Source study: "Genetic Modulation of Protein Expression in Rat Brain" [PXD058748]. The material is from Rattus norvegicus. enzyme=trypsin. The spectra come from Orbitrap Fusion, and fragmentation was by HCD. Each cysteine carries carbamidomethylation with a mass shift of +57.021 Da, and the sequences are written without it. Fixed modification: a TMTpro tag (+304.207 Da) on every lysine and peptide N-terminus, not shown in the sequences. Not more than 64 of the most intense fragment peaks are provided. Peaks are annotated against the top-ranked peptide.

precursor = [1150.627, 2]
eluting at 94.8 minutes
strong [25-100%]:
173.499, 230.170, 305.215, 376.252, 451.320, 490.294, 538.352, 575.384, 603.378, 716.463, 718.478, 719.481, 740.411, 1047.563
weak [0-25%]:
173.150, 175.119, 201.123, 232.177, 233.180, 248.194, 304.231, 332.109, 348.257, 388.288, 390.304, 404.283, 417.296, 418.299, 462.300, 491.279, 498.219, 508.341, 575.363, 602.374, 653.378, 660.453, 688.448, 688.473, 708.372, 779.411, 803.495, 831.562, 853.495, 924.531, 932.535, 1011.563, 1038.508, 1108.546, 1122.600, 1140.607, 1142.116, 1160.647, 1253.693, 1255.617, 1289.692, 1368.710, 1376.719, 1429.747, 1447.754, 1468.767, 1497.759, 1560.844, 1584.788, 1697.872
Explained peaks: 451.32: y1+; 538.35: y2+; 653.38: y3+; 740.41: y4+; 853.50: y5+; 924.53: y6+; 1011.56: y7+; 1140.61: y8+; 1253.69: y9+; 1368.71: y10+; 1497.76: y11+; 1584.79: y12+; 1697.87: y13+; 376.25: b1+; 490.29: b2+; 603.38: b3+; 716.46: b4+; 803.50: b5+; 932.54: b6+; 1047.56: b7+; 1160.65: b8+; 1289.69: b9+; 1376.72: b10+; 1447.75: b11+; 1560.84: b12+; 1122.60: y8-H2O+; 1429.75: b11-H2O+; 348.26: a1+; 462.30: a2+; 575.38: a3+; 1142.12: parent-NH3++; 201.12: internal IS; 332.11: internal SED; 305.22: tag ion
Potential peptides: {"ANLISEDIESAISDSK": "99%"}
Intensity explained: 70% | Protein: Epidermal growth factor receptor kinase substrate 8 (Eps8, F1M3L7) | Position in protein: 173-188 | Stretches of unproven order: none